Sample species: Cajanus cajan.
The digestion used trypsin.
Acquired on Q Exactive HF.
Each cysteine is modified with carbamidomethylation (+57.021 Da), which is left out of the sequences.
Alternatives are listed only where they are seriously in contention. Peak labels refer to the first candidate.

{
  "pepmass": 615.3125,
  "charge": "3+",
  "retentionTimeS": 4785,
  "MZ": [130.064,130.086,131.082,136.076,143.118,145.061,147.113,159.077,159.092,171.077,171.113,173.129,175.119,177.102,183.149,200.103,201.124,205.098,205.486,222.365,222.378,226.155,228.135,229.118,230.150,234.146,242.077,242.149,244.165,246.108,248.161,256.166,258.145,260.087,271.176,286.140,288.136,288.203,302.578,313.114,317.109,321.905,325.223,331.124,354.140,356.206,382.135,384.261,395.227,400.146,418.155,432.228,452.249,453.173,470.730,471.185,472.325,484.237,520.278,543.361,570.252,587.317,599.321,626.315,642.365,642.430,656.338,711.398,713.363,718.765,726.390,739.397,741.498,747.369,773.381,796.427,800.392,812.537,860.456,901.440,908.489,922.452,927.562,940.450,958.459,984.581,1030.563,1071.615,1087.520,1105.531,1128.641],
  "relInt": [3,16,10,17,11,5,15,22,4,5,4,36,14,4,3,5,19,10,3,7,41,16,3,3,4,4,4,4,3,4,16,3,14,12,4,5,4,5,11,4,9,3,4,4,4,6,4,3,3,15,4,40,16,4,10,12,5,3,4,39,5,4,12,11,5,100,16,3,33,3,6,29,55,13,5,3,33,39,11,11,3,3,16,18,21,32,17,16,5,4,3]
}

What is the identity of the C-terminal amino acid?
Lysine, written K.

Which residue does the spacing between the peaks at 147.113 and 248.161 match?
The separation is 101.048, consistent with threonine (T) at residue mass 101.048.

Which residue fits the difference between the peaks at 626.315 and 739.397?
gap=113.082; residue=leucine or isoleucine (L/I); residue mass=113.084

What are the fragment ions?
y1-NH3 at 130.086; y1 at 147.113; b2 at 226.155; y2-H2O at 230.150; int(GTS) at 246.108; y2 at 248.161; int(DGI) at 286.140; b3 at 325.223; y3 at 395.227; y4 at 452.249; y10-H2O^2 at 470.730; y5 at 599.321; b6 at 626.315; y6 at 656.338; a7 at 711.398; y7 at 713.363; b7 at 739.397; y8 at 800.392; y9 at 901.440; y10-H2O at 940.450; y10 at 958.459; y11-H2O at 1087.520; y11 at 1105.531

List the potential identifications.
PKVEDGIFGTSGGFGFTK (0.99)

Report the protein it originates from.
Photosystem II 22 kDa protein, chloroplastic (KK1_001349, A0A151SK37), residues 78 to 95.

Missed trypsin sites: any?
No cut occurred after K2, so the count is 1.

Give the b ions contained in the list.
b2, b3, b6 and b7.

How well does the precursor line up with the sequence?
The calculated value is m/z 615.3123, and the resulting error is +0.2 ppm.